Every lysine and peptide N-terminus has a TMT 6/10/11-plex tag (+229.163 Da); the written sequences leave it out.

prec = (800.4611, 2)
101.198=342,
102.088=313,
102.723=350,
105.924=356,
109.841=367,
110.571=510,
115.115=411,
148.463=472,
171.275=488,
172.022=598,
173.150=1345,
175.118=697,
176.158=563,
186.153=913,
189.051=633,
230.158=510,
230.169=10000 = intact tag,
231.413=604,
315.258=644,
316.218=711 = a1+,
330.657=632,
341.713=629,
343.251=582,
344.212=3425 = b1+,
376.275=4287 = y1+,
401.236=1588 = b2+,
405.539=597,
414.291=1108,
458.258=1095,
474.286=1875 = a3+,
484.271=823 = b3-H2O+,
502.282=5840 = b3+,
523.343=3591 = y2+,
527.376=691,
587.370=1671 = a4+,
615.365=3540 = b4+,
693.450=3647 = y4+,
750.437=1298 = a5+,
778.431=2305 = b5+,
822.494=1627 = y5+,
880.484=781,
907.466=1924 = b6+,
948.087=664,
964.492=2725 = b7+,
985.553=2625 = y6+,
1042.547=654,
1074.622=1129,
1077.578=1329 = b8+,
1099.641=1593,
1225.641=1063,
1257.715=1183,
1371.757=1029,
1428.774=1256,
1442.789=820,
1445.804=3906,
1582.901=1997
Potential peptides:
  NGTIYEGIFK - 99%
Modifications: only the fixed ones | Formula: C69[13C]8H120N14[15N]2O20 | Theoretical neutral mass: 1598.9074 Da | Precursor mass error: +0.2 ppm | Bonds covered: 9 of 9 | Protein match: Ataxin 2 like (ATXN2L, A0A8C0R9B6) | Residues: 142-151 | Organism: Canis lupus | Observed mass: 1598.908 Da

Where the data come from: Sample source (organism): Canis lupus familiaris. Conditions of this sample: strain: MDCK-II. Digestion: trypsin. Instrument of acquisition: Orbitrap Fusion Lumos.